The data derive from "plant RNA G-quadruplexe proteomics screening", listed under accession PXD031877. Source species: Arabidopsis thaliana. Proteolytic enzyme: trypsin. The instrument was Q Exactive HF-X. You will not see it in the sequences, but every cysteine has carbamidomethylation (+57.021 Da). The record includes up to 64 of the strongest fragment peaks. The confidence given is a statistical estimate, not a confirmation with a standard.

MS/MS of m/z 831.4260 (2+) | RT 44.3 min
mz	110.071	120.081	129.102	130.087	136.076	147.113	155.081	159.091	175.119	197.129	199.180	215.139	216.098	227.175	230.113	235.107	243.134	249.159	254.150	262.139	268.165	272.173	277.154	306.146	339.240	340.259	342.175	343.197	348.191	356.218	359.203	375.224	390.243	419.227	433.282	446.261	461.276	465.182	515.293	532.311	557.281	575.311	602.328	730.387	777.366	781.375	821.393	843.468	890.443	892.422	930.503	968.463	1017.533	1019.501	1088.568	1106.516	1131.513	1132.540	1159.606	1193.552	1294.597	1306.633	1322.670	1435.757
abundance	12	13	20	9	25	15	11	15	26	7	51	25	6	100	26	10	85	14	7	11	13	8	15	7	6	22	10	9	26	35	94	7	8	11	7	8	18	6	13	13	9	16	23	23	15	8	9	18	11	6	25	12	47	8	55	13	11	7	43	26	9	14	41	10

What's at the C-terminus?
K, lysine.

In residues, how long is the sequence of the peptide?
15 amino acid residues.

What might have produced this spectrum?
IEILSSEISDEAIDK (confidence 0.99)

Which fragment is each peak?
y1-H2O: 129.102
y1-NH3: 130.087
y1: 147.113
a2: 215.139
b2: 243.134
y2: 262.139
b3: 356.218
y3: 375.224
y4: 446.261
y5: 575.311
y7: 777.366
y8: 890.443
y9: 1019.501
y10: 1106.516
y11: 1193.552
y12: 1306.633
Likely co-fragmented peptide: LLIYAASSLQSGVPSR [z=2] - y1 175.119, b2 227.175, b3 340.259, y3 359.203, y5 515.293, y6 602.328, y7 730.387, y8 843.468, y9 930.503, y10 1017.533, y11 1088.568, y12 1159.606, y13 1322.670, y14 1435.757